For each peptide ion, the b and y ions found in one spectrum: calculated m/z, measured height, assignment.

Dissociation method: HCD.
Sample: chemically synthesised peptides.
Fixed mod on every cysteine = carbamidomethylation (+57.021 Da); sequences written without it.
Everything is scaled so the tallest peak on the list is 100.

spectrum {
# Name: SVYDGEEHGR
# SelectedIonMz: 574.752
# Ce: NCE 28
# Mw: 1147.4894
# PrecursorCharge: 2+
   Ion m/z  INTENSITY        Ion
   175.119          2         y1
   187.108         32         b2
   232.140          6         y2
   342.657         10       y6++
   350.171          4         b3
   369.199          8         y3
   400.170          7       y7++
   465.198          4         b4
   481.702        100       y8++
   498.242          9         y4
   531.236          7       y9++
   627.284          5         y5
   684.306         30         y6
   799.333         35         y7
   917.364          2         b8
   962.396         73         y8
}

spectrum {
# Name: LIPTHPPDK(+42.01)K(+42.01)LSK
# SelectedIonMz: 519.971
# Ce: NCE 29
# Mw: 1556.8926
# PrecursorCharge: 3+
   Ion m/z  INTENSITY        Ion
   147.113          3         y1
   227.175         11         b2
   234.145          3         y2
   498.790         16       y8++
   567.319         15       y9++
   617.843          5      y10++
   666.370        100      y11++
   687.440          3         y5
   899.520          5         y7
   996.572         36         y8
}

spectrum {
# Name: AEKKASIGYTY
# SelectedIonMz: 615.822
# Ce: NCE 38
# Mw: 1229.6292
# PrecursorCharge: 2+
   Ion m/z  INTENSITY        Ion
   182.081        100         y1
   201.087         17         b2
   283.129         92         y2
   329.182          9         b3
   457.277         10         b4
   528.314         11         b5
   615.346          9         b6
   728.430          8         b7
   785.452         13         b8
   902.462          4         y8
   948.515         13         b9
  1030.557          4         y9
  1049.563          2        b10
}